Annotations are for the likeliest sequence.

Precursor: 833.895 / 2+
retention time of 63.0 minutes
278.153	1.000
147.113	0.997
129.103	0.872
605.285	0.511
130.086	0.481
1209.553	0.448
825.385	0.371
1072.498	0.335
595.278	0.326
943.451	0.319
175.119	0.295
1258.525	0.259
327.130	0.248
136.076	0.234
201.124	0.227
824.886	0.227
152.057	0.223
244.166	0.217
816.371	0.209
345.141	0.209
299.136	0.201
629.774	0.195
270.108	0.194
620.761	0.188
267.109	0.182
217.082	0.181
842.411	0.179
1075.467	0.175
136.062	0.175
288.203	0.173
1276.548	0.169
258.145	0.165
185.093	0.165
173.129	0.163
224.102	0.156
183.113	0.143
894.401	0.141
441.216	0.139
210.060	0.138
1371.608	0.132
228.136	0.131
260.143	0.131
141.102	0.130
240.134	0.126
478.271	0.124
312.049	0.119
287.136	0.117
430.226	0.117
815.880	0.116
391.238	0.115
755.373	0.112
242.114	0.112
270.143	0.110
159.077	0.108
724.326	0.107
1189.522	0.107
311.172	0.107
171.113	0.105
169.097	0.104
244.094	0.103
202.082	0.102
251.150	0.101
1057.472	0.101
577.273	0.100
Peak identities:
147.113	y1
278.153	y2
391.238	y3
478.271	y4
755.373	y6
842.411	y7
943.451	y8
1072.498	y9
1209.553	y10
605.285	y10++
217.082	b2
345.141	b4
595.278	b6
724.326	b7
825.385	b8
1075.467	b10
1189.522	b11
1276.548	b12
129.103	y1-H2O
130.086	y1-NH3
260.143	y2-H2O
270.108	b3-H2O
327.130	b4-H2O
577.273	b6-H2O
894.401	b9-H2O
1057.472	b10-H2O
1258.525	b12-H2O
629.774	b12-H2O++
1371.608	b13-H2O
824.886	parent-H2O++
159.077	int(SA)
171.113	int(GI)
173.129	int(SI-CO)
183.113	int(SI-H2O)
201.124	int(SI)
202.082	int(NS)
251.150	int(IH)
267.109	int(HE)
136.076	imm Y
Match: ESAGIHETSYNSIMK, 99%
Modifications: none; Elemental formula: C70H111N19O26S; Calculated mass: 1665.7668 Da; Share of listed intensity explained: 73%; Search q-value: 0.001; Observed mass: 1665.775 Da; Specificity: one end was not made by the enzyme

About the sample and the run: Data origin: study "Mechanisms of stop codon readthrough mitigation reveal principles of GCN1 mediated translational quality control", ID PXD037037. Organisms in this study: Caenorhabditis elegans and Homo sapiens. Proteins were subjected to digestion with trypsin. Acquisition details: instrument Q Exactive HF, fragmentation HCD.